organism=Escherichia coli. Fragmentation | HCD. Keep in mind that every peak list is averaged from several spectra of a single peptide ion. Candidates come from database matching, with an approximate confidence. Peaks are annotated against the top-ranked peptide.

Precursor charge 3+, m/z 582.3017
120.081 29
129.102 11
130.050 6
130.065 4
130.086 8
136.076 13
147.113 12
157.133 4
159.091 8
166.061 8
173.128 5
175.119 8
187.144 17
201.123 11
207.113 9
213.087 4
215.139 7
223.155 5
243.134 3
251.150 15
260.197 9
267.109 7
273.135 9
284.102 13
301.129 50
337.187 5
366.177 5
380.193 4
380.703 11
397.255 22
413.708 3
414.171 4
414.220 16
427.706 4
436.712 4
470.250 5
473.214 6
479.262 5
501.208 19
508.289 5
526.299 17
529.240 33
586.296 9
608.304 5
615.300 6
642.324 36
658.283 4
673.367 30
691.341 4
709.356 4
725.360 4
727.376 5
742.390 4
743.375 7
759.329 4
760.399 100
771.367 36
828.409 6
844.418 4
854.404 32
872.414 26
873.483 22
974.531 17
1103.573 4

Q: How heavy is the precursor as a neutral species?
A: Neutral mass: 1743.883 Da; formula: (m/z − 1.00728) × 3.

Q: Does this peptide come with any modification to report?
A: No.

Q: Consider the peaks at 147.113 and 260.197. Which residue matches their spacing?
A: Subtraction gives 113.084, which matches the residue mass of leucine or isoleucine (L/I) (113.084).

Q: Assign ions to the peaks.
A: 147.113 [y1 +K], 260.197 [y2 +L], 397.255 [y3 +H], 526.299 [y4 +E], 673.367 [y5 +F], 337.187 [y5²⁺], 760.399 [y6 +S], 380.703 [y6²⁺], 873.483 [y7 +L], 974.531 [y8 +T], 1103.573 [y9 +E], 301.129 [b2 +YH], 529.240 [b4 +LD], 642.324 [b5 +I], 771.367 [b6 +E], 872.414 [b7 +T], 436.712 [b7²⁺], 129.102 [y1-H2O], 130.086 [y1-NH3], 508.289 [y4-H2O], 742.390 [y6-H2O], 854.404 [b7-H2O], 427.706 [b7-H2O²⁺], 273.135 [a2], 743.375 [a6], 844.418 [a7], 173.128 [LS-CO internal], 187.144 [TL-CO internal], 201.123 [LS internal], 215.139 [TL internal], 223.155 [HL-CO internal], 243.134 [IE internal], 251.150 [HL internal], 267.109 [EH internal], 366.177 [HLD internal], 380.193 [EHL internal], 414.171 [FEH internal], 479.262 [HLDI internal], 501.208 [SFEH internal], 120.081 [F immonium], 136.076 [Y immonium]

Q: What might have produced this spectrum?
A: YHLDIETLSFEHLK
Reliability: 99%

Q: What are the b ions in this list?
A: b2, b4, b5, b6 and b7.

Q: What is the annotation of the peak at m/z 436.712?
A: m/z 436.712 represents b7²⁺, namely the first 7 residues (YHLDIET), charge 2+.

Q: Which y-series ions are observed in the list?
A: y1, y2, y3, y4, y5, y6, y7, y8 and y9.

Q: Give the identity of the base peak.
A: The ion at m/z 760.399 is y6, corresponding to the last 6 residues (SFEHLK), charge 1+.